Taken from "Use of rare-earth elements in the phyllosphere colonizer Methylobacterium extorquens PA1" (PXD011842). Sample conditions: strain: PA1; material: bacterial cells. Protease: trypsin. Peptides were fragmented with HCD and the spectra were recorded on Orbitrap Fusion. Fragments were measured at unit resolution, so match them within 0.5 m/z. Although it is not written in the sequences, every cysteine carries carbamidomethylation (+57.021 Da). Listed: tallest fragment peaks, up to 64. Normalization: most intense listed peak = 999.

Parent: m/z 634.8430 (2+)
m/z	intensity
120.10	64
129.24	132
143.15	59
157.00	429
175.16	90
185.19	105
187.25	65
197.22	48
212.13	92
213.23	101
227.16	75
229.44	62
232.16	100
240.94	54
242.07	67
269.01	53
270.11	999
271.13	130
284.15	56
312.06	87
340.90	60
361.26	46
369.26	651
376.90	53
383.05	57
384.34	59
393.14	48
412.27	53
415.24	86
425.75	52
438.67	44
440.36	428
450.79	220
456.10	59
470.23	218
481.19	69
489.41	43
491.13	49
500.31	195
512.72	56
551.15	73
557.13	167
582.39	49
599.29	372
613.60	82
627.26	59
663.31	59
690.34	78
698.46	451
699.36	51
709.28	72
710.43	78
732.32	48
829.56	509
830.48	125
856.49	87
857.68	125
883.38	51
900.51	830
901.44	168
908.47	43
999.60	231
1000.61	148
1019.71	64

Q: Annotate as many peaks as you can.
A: 175.16 (y(1)); 232.16 (y(2)); 470.23 (y(4)); 599.29 (y(5)); 698.46 (y(6)); 829.56 (y(7)); 415.24 (y(7)²⁺); 900.51 (y(8)); 450.79 (y(8)²⁺); 999.60 (y(9)); 500.31 (y(9)²⁺); 557.13 (y(10)²⁺); 157.00 (b(1)); 270.11 (b(2)); 440.36 (b(4)); 582.39 (y(5)-NH3); 1019.71 (b(9)-H2O); 129.24 (a(1)); 412.27 (a(4)); 369.26 (y(3) or b(3)); 699.36 (y(6) isotope); 830.48 (y(7) isotope); 901.44 (y(8) isotope); 1000.61 (y(9) isotope)

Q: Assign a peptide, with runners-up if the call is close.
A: [Carbamyl]-LLVAMVETHGR
Assignment confidence: 90%

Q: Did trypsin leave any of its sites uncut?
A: No site was missed.

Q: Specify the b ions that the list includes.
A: b1, b2 and b4.